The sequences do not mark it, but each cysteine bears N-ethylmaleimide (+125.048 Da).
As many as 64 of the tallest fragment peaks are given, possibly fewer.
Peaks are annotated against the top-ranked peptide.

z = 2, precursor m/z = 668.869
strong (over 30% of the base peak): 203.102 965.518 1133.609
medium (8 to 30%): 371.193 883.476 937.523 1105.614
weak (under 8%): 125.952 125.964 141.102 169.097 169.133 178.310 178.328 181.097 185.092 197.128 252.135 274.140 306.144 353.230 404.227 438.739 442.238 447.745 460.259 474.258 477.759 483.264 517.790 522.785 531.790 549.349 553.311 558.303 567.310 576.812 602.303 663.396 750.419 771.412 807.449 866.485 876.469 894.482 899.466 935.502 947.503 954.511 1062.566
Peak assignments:
  602.303 y(6)
  883.476 y(9) +PLA
  442.238 y(9)^2
  954.511 y(10) +A
  477.759 y(10)^2
  576.812 y(12)^2 +PT
  1105.614 b(12)
Sequences that fit:
1. LAPTAPLAGQGQGR (tentative)
Observed mass: 1335.723 Da

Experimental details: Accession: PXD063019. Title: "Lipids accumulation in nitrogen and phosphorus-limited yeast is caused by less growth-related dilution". Species listed for the study: Yarrowia lipolytica and Rhodotorula toruloides. Sample conditions: strain: IFO0880; material: cells; method: label-free data-dependent acquisition, Orbitrap Fusion Lumos. Proteolysis was carried out with trypsin. Precursor fragmentation: HCD.